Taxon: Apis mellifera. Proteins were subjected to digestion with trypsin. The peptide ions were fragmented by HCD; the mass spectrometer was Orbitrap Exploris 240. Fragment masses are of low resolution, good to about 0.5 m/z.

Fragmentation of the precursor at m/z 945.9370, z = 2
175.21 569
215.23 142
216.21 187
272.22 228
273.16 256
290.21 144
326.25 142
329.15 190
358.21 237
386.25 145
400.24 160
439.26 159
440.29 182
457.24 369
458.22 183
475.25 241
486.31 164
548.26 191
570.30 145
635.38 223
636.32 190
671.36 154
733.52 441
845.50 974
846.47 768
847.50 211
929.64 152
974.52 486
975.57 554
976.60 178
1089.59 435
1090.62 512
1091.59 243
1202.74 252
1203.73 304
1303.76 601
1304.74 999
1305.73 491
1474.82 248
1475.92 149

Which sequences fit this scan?
SDSGAGITIDEPLSGSNDR
Certainty: very high

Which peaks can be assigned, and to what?
y8: 845.50
y12: 1303.76
y1: 175.21
y9: 974.52
y10: 1089.59
b6-H2O: 457.24
y2-NH3 or b3-NH3: 273.16
y11: 1202.74
b6: 475.25
b3-H2O or y2-H2O: 272.22
y6: 635.38
y5: 548.26
b4-H2O: 329.15
b5-H2O: 400.24
b8-H2O: 671.36
y3-H2O: 386.25
b7-H2O: 570.30
b3 or y2: 290.21